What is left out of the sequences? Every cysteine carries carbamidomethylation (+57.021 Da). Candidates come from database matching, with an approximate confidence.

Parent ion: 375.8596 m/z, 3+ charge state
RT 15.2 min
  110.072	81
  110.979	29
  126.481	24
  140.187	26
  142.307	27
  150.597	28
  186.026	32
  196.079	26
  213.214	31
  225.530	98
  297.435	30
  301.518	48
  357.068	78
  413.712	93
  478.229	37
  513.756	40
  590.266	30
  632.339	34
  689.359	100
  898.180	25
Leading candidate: VAEHGEQTVR (0.99)
Chemical formula: C46H76N16O17; Calculated monoisotopic mass: 1124.5574 Da; Organism: Streptomyces peucetius; Observed mass: 1124.557 Da; Order not fixed by the main ion series: E6-R10
Peak identities:
* 110.07 = imm. H
* 413.71 = y(7)++
* 478.23 = y(8)++
* 513.76 = y(9)++
* 632.34 = y(5)+
* 689.36 = y(6)+

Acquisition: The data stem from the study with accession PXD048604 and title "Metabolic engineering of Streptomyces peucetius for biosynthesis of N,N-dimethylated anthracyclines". This one is from Streptomyces peucetius subsp. caesius. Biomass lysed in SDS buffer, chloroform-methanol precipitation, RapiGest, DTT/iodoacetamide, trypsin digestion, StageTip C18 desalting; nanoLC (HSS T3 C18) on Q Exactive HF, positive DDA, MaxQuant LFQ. For digestion, trypsin was used. The instrument in this experiment was Q Exactive HF; ions were fragmented by HCD.